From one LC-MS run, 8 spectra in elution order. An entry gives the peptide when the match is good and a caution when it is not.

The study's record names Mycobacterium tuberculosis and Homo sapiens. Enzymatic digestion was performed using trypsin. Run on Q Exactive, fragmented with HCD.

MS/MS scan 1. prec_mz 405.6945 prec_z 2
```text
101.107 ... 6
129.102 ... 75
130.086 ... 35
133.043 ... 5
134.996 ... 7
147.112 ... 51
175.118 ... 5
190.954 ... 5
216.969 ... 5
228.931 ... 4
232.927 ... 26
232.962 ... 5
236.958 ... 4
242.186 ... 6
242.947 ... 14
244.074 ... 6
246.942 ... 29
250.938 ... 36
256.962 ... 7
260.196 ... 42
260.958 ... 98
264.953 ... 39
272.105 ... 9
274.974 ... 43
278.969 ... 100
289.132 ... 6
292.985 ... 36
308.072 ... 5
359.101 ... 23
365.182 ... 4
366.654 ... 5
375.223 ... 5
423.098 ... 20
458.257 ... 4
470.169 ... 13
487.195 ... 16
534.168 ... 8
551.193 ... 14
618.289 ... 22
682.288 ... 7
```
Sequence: [+43.0058]-MGFGDLK
How sure: highly likely
Molecular formula: C35H55N9O11S | Intensity explained: 28% | Species: Homo sapiens
Annotation: immonium K 101.107; y_1-H2O+ 129.102; y_1-NH3+ 130.086; y_1+ 147.112; y_2-H2O+ 242.186; y_2+ 260.196; y_3+ 375.223; b_5+ 551.193

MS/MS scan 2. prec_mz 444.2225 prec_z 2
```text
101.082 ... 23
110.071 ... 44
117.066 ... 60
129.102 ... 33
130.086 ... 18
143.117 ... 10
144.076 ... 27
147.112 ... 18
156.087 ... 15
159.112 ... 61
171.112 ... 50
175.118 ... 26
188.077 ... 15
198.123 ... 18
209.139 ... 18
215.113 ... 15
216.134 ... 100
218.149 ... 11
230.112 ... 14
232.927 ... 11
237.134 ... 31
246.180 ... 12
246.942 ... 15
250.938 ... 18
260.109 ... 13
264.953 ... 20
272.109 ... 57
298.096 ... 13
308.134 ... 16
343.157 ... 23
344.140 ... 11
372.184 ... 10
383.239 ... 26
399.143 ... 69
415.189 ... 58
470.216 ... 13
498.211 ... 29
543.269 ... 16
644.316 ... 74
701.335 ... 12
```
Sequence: [+57.0215]-SVTC[+57.0215]HVK
How sure: more likely than not
Annotation: immonium H 110.071; a_1+ 117.066; y_1-H2O+ 129.102; y_1-NH3+ 130.086; y_1+ 147.112; a_2+ 216.134; y_2+ 246.180; y_3+ 383.239; internal TC[+57.0215]H 399.143; internal VTC[+57.0215]H 498.211; y_4+ 543.269; y_5+ 644.316

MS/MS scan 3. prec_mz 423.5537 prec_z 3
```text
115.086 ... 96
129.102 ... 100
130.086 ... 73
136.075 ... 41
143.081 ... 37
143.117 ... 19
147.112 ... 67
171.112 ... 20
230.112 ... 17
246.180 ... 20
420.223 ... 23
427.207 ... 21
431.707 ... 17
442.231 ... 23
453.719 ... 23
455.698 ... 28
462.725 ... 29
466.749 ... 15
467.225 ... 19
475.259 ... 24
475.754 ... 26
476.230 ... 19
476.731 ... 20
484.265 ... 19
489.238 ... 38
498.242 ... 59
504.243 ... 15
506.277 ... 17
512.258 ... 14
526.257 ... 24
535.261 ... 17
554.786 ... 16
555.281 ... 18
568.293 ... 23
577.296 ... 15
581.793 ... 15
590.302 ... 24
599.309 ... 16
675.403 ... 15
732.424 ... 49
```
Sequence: no reliable match

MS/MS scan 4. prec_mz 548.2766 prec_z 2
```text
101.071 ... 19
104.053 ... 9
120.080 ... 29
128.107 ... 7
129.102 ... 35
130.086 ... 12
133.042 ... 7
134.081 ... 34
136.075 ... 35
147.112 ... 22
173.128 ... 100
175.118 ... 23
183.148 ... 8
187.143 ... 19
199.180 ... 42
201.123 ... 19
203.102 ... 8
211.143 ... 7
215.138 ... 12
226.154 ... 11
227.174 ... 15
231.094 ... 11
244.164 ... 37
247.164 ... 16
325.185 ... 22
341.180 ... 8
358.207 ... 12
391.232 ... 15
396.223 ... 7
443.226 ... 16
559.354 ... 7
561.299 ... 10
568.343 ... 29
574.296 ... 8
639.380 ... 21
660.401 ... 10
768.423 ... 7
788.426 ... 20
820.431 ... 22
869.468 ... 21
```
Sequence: no reliable match

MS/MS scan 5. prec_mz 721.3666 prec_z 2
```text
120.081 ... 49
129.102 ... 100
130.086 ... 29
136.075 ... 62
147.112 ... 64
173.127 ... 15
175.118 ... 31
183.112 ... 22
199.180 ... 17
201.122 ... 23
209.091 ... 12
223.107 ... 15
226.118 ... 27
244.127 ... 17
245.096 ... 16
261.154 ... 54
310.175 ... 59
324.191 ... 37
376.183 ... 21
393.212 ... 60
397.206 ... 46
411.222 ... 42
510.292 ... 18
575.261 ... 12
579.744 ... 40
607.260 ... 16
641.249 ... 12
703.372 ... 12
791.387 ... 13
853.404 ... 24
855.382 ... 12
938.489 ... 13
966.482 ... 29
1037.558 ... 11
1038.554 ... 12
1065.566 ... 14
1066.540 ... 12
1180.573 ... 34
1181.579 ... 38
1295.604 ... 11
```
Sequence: none found

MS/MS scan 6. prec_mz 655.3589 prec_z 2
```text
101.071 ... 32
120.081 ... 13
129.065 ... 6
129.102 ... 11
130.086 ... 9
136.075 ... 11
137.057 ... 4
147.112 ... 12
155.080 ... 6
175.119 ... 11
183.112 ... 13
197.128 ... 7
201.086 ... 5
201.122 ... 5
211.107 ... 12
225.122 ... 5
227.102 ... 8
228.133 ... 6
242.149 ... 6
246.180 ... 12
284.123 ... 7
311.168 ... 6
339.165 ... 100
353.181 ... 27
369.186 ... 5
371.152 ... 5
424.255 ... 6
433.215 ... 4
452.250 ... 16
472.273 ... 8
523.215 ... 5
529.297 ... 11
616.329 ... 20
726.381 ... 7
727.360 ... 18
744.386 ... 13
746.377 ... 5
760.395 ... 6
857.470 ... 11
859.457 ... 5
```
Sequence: KHFM[+15.9949]ALIFSAK via the M+1 peak
How sure: about even
Annotation: immonium F 120.081; y_1-H2O+ 129.102; y_1-NH3+ 130.086; y_1+ 147.112; y_2-NH3+ 201.122; y_4+ 452.250; b_6-H2O+ 726.381; b_6-NH3+ 727.360; b_6+ 744.386; b_7+ 857.470

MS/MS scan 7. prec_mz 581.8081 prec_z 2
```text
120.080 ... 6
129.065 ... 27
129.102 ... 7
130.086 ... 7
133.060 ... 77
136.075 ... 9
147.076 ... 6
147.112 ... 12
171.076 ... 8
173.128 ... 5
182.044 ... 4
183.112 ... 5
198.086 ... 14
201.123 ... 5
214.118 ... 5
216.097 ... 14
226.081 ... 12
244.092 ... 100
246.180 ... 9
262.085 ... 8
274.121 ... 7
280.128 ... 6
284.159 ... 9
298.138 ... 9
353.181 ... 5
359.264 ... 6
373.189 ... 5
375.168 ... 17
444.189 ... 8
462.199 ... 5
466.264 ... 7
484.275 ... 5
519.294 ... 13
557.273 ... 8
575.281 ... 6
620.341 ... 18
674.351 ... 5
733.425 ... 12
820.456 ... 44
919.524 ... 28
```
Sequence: N[+0.9840]QVSLTC[+57.0215]LVK
How sure: more likely than not
Not ruled out: NQ[+0.9840]VSLTC[+57.0215]LVK, less likely
Annotation for the leading candidate: y_1-H2O+ 129.102; y_1-NH3+ 130.086; y_1+ 147.112; internal SL-CO 173.128; internal SL-H2O 183.112; internal SL 201.123; a_2+ 216.097; b_2-H2O+ 226.081; b_2+ 244.092; y_2+ 246.180; internal TC[+57.0215] 262.085; internal C[+57.0215]L 274.121; y_3+ 359.264; internal C[+57.0215]LV 373.189; internal LTC[+57.0215] 375.168; internal SLTC[+57.0215] 462.199; y_4+ 519.294; y_5+ 620.341; y_6+ 733.425; y_7+ 820.456; y_8+ 919.524

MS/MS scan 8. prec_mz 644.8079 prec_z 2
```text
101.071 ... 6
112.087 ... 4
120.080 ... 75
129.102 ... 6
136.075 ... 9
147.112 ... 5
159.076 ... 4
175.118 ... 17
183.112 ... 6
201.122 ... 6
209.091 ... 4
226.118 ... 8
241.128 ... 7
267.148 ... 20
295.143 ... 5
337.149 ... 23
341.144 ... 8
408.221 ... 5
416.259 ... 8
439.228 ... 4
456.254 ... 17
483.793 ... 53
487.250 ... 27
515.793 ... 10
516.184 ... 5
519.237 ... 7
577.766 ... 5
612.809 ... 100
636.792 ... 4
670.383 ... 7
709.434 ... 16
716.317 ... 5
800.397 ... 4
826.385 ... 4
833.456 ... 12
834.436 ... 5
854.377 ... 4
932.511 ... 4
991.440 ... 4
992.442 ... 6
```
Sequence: C[+39.9949]DTRPQLLM[+15.9949]R
How sure: about even
Annotation: immonium Q 101.071; immonium R-NH3 112.087; y_1+ 175.118; y_8-CH4SO++ 483.793; y_8++ 515.793; b_4+ 516.184; precursor-CH4SO++ 612.809; y_6-CH4SO+ 709.434; a_7+ 826.385; b_7+ 854.377